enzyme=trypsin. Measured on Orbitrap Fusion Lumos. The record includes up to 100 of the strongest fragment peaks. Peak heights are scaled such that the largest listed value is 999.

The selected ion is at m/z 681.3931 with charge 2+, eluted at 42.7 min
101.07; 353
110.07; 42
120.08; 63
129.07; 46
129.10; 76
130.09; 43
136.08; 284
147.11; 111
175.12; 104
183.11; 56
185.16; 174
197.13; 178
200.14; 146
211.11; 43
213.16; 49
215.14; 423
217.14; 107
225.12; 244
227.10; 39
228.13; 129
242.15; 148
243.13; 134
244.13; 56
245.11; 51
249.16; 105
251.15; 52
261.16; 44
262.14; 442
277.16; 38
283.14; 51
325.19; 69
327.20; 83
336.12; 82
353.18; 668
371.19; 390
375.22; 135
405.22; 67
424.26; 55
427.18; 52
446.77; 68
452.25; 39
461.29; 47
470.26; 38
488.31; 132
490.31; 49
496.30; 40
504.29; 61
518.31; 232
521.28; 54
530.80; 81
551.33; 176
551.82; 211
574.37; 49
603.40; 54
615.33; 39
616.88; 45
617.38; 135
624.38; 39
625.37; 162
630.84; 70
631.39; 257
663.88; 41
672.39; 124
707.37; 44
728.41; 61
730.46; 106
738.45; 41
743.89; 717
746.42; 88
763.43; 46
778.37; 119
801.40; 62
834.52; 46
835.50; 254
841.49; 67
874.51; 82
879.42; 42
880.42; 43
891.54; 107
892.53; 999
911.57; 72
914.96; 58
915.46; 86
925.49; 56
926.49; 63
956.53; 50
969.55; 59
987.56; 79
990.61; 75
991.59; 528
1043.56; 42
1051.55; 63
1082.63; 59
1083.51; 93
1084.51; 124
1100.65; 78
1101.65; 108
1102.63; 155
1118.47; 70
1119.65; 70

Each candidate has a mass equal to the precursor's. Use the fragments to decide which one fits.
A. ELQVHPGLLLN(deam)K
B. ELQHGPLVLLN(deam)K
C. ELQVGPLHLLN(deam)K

Answer C: ELQVGPLHLLN(deam)K. Matched b and y ions by option: 15 for A, 12 for B and 18 for C.

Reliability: very high
Fragment annotation:
  101.07 imm(Q)
  110.07 imm(H)
  129.10 y1-H2O
  130.09 y1-NH3
  147.11 y1
  200.14 int. QV-CO
  215.14 a2
  225.12 b2-H2O
  228.13 int. QV
  242.15 int. LQ
  243.13 b2
  244.13 y2-H2O
  245.11 y2-NH3
  251.15 int. LH
  262.14 y2
  353.18 b3-H2O
  371.19 b3
  375.22 y3
  405.22 int. GPLH
  446.77 y8²⁺
  452.25 b4-H2O
  461.29 int. PLHL
  470.26 b4
  488.31 y4
  496.30 y9²⁺
  551.82 y10-NH3²⁺
  574.37 int. PLHLL
  616.88 y11²⁺
  625.37 y5
  672.39 prec-H2O²⁺
  738.45 y6
  835.50 y7
  892.53 y8
  969.55 b9-H2O
  987.56 b9
  991.59 y9
  1082.63 b10-H2O
  1100.65 b10
  1102.63 y10-NH3
  1119.65 y10